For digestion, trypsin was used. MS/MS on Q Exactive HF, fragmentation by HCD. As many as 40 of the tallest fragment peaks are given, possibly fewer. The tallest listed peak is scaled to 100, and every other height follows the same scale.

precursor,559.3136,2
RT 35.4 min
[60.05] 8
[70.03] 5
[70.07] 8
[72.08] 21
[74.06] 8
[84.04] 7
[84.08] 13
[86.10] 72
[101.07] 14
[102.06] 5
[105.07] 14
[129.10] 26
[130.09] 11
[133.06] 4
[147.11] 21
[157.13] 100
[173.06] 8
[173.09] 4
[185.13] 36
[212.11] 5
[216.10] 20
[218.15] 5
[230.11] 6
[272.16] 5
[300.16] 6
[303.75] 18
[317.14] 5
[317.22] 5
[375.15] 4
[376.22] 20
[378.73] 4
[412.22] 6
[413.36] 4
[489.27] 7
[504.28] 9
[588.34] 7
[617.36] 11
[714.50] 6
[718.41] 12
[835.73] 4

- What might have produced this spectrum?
  ALSQTLQTQK
Confidence: firm, 99%
Runners-up: nothing close

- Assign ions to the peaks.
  {"y(1)": 147.11, "y(3)": 376.22, "y(4)": 504.28, "y(5)": 617.36, "y(6)": 718.41, "b(2)": 185.13, "b(3)": 272.16, "y(1)-18": 129.10, "y(1)-17": 130.09, "a(2)": 157.13, "internal-QT-18": 212.11, "internal-SQ": 216.10, "internal-QT": 230.11, "imm S": 60.05, "imm T": 74.06, "imm Q-17": 84.04, "imm K-17": 84.08, "imm L/I": 86.10, "imm Q": 101.07}

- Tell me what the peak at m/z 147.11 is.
  m/z 147.11 = y(1); the last residue (K), charge 1+.

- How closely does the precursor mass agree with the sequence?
  The calculated m/z comes out at 559.3142, for an error of -1.1 ppm.